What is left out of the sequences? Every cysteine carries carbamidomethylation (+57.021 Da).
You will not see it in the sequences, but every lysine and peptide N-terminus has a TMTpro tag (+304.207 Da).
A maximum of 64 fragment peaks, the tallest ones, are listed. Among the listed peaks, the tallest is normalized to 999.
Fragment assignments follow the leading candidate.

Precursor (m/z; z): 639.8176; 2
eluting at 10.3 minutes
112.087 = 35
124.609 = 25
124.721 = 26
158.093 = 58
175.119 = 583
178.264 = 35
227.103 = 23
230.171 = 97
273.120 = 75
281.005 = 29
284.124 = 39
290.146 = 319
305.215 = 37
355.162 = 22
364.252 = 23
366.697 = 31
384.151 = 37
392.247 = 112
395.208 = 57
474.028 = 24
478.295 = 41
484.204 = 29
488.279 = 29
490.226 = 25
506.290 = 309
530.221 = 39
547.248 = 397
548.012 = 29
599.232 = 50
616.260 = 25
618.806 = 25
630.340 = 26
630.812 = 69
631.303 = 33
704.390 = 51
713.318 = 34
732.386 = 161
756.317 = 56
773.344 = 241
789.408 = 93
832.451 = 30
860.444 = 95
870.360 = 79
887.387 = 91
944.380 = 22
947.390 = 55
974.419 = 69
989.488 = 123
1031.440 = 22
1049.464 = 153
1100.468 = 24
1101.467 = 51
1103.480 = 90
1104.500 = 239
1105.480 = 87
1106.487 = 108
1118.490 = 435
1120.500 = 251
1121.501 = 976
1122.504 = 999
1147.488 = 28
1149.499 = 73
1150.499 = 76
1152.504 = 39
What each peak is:
- 175.12: y1 +R
- 290.15: y2 +D
- 490.23: y4 +AE
- 547.25: y5 +G
- 773.34: y7 +PE
- 887.39: y8 +N
- 392.25: b1 +S
- 506.29: b2 +N
- 732.39: b4 +PE
- 789.41: b5 +G
- 860.44: b6 +A
- 989.49: b7 +E
- 158.09: y1-NH3
- 273.12: y2-NH3
- 530.22: y5-NH3
- 756.32: y7-NH3
- 870.36: y8-NH3
- 488.28: b2-H2O
- 364.25: a1
- 478.30: a2
- 704.39: a4
- 832.45: a6
- 630.81: precursor-H2O²⁺
- 631.30: precursor-NH3²⁺
- 227.10: int. PE
- 284.12: int. PEG
- 355.16: int. PEGA
- 484.20: int. PEGAE
- 599.23: int. PEGAED
- 112.09: imm R-NH3
- 305.22: cleaved tag
Top hit: SNPEGAEDR
Posterior probability: 99%
Modifications: only the fixed ones | Error: +2.7 ppm | Intensity explained: 44% | Bond coverage: 7 of 8 | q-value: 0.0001 | Order not fixed by the main ion series: P3-E4

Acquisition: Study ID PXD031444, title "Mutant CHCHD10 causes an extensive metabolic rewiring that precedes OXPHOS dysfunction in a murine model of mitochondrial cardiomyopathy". The sample was taken from Mus musculus. Recorded for this sample: material: heart. Enzyme: trypsin. Acquired on Orbitrap Fusion Lumos with HCD.